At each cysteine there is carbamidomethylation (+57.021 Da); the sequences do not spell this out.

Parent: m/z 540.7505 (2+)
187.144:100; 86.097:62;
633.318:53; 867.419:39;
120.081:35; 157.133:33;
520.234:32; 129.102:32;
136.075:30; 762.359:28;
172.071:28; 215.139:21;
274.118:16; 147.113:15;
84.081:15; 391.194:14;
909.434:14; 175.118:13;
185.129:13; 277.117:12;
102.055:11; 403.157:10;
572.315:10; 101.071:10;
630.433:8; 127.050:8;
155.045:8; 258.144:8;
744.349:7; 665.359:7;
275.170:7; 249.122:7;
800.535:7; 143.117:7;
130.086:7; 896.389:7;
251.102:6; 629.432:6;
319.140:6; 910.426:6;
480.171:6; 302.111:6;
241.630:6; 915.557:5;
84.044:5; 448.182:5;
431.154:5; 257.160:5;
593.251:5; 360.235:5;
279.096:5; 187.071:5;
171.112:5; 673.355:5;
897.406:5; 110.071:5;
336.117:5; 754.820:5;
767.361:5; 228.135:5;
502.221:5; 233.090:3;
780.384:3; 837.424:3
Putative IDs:
#1 GNFEIESER 0.99
Modifications: none | Theoretical neutral mass: 1079.4884 Da | Error: -1.8 ppm | Matched intensity: 39% | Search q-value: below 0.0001 | Observed mass: 1079.486 Da | Stretches of unproven order: G1-N2, S7-E8
Assignments: 86.097 imm(L/I); 633.318 y5; 120.081 imm(F); 520.234 y4; 762.359 y6; 172.071 b2; 391.194 y3; 909.434 y7; 175.118 y1; 102.055 imm(E); 155.045 b2-NH3; 744.349 y6-H2O; 319.140 b3; 302.111 b3-NH3; 84.044 imm(E-H2O); 448.182 b4; 431.154 b4-NH3; 502.221 y4-H2O

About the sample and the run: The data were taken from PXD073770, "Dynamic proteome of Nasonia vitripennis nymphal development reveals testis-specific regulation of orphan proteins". Sample organism: Nasonia vitripennis. The peptides come from proteins digested with trypsin. Instrument for these spectra: Q Exactive HF.